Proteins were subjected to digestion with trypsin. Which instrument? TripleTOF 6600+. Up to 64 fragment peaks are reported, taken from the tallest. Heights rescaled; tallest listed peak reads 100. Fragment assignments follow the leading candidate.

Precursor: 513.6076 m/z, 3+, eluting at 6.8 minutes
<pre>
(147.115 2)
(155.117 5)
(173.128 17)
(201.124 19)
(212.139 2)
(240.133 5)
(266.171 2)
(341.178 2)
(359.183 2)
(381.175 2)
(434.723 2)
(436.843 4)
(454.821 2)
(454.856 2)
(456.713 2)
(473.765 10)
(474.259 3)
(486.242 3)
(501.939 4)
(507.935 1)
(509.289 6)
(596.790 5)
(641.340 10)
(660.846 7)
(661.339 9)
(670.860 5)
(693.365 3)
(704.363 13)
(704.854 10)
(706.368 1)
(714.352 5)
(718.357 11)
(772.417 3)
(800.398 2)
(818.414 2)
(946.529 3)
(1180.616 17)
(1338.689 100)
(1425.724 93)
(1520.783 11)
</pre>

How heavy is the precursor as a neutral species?
By the relation M = (m/z − 1.00728) × 3, M is 1537.801 Da.

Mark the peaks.
y13 = 1338.689 | y14 = 1425.724 | b2 = 201.124 | y11 = 1180.616 | a2 = 173.128 | y14-H2O^2 = 704.363 | y9^2 = 473.765 | y12^2 = 641.340 | y14-NH3^2 = 704.854 | y13-NH3^2 = 661.339 | y13-H2O^2 = 660.846 | y5 = 509.289 | b3-H2O = 240.133 | y7 = 693.365 | y9 = 946.529 | y1 = 147.115 | b4-H2O = 341.178 | precursor-NH3^3 = 507.935

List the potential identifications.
{"LSGTYAPRPSAGPHK": 0.99}

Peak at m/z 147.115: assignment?
It is y1 at m/z 147.115: the last residue (K), charge 1+.

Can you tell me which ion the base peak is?
m/z 1338.689 represents y13, namely the last 13 residues (GTYAPRPSAGPHK), charge 1+.